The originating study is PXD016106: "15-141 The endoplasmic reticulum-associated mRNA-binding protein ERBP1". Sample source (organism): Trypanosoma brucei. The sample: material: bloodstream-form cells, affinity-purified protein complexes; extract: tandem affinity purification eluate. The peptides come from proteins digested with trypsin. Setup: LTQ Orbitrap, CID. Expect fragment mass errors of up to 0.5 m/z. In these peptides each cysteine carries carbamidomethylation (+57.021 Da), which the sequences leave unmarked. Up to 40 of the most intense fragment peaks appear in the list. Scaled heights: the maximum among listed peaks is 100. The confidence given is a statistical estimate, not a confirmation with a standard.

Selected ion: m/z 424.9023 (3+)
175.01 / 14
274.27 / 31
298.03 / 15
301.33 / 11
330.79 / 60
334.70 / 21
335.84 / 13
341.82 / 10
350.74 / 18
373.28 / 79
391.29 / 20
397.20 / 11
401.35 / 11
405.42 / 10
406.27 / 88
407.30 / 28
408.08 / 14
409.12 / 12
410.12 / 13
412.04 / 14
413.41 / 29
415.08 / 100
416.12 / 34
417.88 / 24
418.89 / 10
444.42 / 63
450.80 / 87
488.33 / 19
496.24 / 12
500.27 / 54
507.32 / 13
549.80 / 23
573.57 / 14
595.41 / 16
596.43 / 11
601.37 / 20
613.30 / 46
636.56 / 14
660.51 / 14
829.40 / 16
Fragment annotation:
y1 175.01
y2 274.27
y3 373.28
y4 444.42
y5 573.57
y6 660.51
y6²⁺ 330.79
b4 413.41
b6 613.30
b7²⁺ 350.74
b8 829.40
b8²⁺ 415.08
b9²⁺ 450.80
b10²⁺ 500.27
b11²⁺ 549.80
b5-H2O 496.24
b6-H2O 595.41
b7-H2O²⁺ 341.82
b8-H2O²⁺ 406.27
Hits:
1) IQNGTVSEAVVR	almost certain
PTMs: none; Calculated mass: 1271.6834 Da; Bonds covered: 7 of 11; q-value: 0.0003; Protein's organism: Trypanosoma brucei; Order not shown by the fragments: I1-G4, T5-V6